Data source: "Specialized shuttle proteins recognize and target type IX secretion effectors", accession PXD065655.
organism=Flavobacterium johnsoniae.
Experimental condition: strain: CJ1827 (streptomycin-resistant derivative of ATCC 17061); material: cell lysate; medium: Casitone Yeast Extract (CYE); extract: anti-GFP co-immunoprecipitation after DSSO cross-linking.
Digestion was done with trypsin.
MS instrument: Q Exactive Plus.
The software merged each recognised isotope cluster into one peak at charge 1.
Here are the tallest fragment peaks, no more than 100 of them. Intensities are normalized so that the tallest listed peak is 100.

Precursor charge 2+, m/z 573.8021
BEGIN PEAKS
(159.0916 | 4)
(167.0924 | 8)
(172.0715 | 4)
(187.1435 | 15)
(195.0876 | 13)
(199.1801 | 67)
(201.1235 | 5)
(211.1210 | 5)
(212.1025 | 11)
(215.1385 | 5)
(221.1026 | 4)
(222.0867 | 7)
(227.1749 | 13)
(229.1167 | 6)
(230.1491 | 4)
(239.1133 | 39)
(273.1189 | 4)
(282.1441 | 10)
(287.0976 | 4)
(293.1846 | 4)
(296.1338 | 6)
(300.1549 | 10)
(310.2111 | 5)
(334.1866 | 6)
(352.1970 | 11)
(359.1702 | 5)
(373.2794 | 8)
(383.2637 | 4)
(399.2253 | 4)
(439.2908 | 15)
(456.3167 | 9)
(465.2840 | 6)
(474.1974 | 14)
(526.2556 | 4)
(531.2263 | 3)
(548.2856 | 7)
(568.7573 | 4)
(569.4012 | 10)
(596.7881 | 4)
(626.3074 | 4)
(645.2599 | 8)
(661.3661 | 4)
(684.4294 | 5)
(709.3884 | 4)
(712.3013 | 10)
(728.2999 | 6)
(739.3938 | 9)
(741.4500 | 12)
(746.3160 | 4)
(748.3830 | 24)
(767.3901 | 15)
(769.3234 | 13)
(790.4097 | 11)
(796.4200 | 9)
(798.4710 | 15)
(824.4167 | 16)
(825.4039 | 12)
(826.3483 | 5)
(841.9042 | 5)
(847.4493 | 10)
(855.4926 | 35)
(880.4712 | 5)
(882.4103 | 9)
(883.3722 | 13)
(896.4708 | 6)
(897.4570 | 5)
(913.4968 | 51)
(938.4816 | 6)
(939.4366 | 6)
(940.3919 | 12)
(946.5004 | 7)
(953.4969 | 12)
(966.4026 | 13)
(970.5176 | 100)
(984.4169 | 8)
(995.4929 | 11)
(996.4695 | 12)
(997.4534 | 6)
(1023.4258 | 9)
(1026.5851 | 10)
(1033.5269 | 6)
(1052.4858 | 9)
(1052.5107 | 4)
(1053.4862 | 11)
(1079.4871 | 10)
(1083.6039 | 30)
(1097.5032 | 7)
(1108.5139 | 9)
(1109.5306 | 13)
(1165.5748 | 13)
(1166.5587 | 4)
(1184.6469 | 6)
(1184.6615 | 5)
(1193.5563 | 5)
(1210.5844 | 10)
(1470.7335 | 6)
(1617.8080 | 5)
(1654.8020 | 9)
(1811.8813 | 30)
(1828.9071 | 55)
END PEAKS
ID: no reliable match
Neutral mass: 1145.590 Da